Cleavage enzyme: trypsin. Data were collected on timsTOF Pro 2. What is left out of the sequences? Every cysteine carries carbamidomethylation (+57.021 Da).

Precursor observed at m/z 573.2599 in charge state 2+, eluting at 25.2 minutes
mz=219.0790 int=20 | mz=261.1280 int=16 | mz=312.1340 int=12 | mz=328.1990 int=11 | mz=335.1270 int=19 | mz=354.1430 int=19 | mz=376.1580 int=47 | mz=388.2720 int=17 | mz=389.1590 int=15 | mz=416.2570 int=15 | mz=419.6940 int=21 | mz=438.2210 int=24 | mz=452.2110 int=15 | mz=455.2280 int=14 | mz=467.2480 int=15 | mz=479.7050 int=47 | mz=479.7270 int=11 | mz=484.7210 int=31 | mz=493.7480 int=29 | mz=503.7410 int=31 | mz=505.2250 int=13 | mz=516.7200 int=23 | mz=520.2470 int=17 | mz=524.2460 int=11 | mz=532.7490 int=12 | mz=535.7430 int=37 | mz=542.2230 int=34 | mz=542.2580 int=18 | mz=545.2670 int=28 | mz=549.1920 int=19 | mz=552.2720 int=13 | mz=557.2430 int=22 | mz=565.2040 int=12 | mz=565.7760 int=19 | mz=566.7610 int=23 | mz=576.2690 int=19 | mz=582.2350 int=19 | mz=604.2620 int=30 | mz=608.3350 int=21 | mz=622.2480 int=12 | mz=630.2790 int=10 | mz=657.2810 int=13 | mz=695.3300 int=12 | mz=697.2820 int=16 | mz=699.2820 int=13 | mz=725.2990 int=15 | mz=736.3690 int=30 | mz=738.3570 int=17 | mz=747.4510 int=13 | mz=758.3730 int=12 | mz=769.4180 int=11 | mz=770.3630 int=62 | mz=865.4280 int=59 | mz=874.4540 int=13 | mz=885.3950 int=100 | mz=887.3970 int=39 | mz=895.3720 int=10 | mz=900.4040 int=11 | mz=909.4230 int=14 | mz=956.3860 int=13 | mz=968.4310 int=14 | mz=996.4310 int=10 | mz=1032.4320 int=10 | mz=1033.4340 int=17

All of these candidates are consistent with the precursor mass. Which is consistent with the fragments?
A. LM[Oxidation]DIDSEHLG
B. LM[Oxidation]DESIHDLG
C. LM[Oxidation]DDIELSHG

A: LM[Oxidation]DIDSEHLG.

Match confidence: 99%
Annotation:
- 261.1280: b2
- 354.1430: int(SEH)
- 376.1580: b3
- 455.2280: y4
- 484.7210: y9-CH4SO++
- 516.7200: y9++
- 524.2460: y5-H2O
- 535.7430: b9++
- 542.2580: y5
- 576.2690: a5
- 604.2620: b5
- 657.2810: y6
- 770.3630: y7
- 885.3950: y8
- 968.4310: y9-CH4SO
- 1032.4320: y9